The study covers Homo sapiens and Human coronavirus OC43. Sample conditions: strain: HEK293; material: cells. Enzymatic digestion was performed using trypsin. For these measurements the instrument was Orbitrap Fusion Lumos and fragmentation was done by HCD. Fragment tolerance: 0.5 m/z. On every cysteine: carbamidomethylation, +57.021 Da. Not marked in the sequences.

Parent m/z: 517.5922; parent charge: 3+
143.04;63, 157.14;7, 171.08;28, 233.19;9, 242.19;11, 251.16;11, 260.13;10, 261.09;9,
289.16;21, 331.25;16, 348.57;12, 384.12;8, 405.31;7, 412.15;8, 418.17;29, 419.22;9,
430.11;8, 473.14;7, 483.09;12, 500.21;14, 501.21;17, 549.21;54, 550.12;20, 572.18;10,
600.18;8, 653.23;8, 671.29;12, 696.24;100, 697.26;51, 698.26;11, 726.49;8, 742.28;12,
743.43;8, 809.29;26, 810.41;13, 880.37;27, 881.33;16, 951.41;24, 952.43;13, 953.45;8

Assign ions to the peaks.
289.16 y2 +NR, 418.17 y3 +E, 549.21 y4 +M, 696.24 y5 +F, 348.57 y5++, 809.29 y6 +I, 405.31 y6++, 880.37 y7 +A, 951.41 y8 +A, 171.08 b2 +GL, 242.19 b3 +A, 501.21 b6 +SGD, 251.16 b6++, 600.18 b7 +V, 671.29 b8 +A, 742.28 b9 +A, 157.14 y1-H2O, 483.09 b6-H2O, 143.04 a2, 473.14 a6, 419.22 y3 isotope, 550.12 y4 isotope, 697.26 y5 isotope, 810.41 y6 isotope, 881.33 y7 isotope, 952.43 y8 isotope

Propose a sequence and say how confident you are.
- GLASGDVAAIFMENR - 99%